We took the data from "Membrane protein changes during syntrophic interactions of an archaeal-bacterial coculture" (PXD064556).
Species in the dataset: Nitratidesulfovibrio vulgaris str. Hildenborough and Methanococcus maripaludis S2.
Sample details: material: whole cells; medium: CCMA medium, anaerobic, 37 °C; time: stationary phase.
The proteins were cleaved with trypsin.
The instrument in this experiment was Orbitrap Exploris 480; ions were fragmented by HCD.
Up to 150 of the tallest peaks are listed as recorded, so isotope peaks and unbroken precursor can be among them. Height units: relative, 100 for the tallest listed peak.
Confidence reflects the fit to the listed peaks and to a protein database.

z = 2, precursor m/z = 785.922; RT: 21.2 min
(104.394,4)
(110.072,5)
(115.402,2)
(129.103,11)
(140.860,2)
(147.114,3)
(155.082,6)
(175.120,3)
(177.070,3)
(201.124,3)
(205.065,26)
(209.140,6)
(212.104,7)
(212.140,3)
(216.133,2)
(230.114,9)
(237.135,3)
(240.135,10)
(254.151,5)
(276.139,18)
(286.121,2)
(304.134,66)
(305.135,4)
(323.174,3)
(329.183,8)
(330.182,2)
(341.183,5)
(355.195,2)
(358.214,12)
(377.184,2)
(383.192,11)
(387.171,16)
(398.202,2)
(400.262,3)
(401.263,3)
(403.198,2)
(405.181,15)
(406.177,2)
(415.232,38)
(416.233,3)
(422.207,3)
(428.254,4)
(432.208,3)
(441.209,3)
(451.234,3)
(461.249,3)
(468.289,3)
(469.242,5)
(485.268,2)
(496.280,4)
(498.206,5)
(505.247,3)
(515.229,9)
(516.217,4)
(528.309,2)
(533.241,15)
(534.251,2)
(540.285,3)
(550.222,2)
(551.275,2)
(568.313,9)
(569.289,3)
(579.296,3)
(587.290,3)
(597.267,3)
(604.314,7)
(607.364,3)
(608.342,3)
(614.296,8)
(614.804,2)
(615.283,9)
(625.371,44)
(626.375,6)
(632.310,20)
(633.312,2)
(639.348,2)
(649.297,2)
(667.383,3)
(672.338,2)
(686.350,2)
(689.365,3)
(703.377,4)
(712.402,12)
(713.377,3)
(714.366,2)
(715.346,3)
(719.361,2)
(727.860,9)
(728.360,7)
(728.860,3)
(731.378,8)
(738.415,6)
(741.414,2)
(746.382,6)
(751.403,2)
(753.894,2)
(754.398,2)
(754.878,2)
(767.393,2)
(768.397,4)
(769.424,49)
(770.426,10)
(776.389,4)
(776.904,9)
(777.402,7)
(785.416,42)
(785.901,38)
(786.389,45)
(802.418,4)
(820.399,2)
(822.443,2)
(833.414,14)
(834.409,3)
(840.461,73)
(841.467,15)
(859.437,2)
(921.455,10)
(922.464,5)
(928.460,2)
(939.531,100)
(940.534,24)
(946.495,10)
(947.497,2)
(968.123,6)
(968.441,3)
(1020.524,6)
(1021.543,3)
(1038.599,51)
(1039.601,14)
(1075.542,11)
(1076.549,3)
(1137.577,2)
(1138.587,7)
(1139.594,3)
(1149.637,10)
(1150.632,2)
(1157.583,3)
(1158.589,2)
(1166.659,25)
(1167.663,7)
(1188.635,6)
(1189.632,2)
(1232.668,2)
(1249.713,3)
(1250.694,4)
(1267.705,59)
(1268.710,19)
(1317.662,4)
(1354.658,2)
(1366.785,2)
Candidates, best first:
- M(ox)GVTQVVAGSPIGPNK | very high
Cleavages seen: 12 of 15 | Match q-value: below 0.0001 | Precursor neutral mass: 1569.829 Da
Matched peaks:
- 129.103: y1-H2O
- 147.114: y1
- 155.082: int(GP)
- 177.070: a2
- 201.124: int(VT)
- 205.065: b2
- 212.104: int(PN)
- 230.114: int(TQ)
- 240.135: b3-CH4SO
- 276.139: a3
- 286.121: b3-H2O
- 304.134: b3
- 305.135: b3 iso1
- 329.183: int(VTQ)
- 341.183: y3-NH3
- 358.214: y3
- 377.184: a4
- 387.171: b4-H2O
- 398.202: y4-NH3
- 405.181: b4
- 415.232: y4
- 416.233: y4 iso1
- 428.254: int(VTQV)
- 469.242: b5-CH4SO
- 505.247: a5
- 515.229: b5-H2O
- 516.217: b5-NH3
- 533.241: b5
- 568.313: b6-CH4SO
- 604.314: a6
- 608.342: y6-NH3
- 614.296: b6-H2O
- 615.283: b6-NH3
- 625.371: y6
- 626.375: y6 iso1
- 632.310: b6
- 633.312: b6 iso1
- 667.383: b7-CH4SO
- 712.402: y7
- 731.378: b7
- 738.415: b8-CH4SO
- 769.424: y8
- 770.426: y8 iso1
- 802.418: b8
- 822.443: y9-H2O
- 840.461: y9
- 841.467: y9 iso1
- 859.437: b9
- 928.460: b10-H2O
- 939.531: y10
- 940.534: y10 iso1
- 1038.599: y11
- 1039.601: y11 iso1
- 1138.587: b12-H2O
- 1139.594: b12-H2O iso1
- 1149.637: y12-NH3
- 1150.632: y12-NH3 iso1
- 1166.659: y12
- 1167.663: y12 iso1
- 1267.705: y13
- 1268.710: y13 iso1
- 1366.785: y14